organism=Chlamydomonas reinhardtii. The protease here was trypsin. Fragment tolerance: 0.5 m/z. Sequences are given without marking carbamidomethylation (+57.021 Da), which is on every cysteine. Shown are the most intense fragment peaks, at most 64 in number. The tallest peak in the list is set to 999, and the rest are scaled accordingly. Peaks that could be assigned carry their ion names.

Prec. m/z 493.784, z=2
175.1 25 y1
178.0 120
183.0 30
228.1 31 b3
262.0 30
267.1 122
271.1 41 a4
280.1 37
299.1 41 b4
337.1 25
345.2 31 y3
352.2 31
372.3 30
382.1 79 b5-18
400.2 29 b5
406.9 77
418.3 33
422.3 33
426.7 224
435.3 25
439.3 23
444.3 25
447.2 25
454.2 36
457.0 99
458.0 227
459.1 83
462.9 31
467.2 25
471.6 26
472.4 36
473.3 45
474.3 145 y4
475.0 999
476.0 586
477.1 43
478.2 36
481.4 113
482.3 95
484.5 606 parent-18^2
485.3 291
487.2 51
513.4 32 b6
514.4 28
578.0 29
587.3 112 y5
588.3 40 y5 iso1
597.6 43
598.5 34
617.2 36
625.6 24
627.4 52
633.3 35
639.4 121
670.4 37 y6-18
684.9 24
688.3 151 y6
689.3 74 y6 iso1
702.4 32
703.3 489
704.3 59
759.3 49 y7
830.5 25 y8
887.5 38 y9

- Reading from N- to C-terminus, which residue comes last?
  Arginine (R)

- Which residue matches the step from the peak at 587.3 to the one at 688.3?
  The observed gap, 101.0, agrees with the residue mass of threonine (T), 101.0.

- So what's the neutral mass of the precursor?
  It is 985.553 Da, since (m/z − 1.00728) × 2 gives that value.

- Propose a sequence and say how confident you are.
  * VGAATIEAVR (0.99)

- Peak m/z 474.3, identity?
  m/z: 474.3 | Ion: y4 | Description: the last 4 residues (EAVR), charge 1+

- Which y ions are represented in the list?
  y1, y3, y4, y5, y6, y7, y8 and y9.

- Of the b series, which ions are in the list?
  b3, b4, b5 and b6.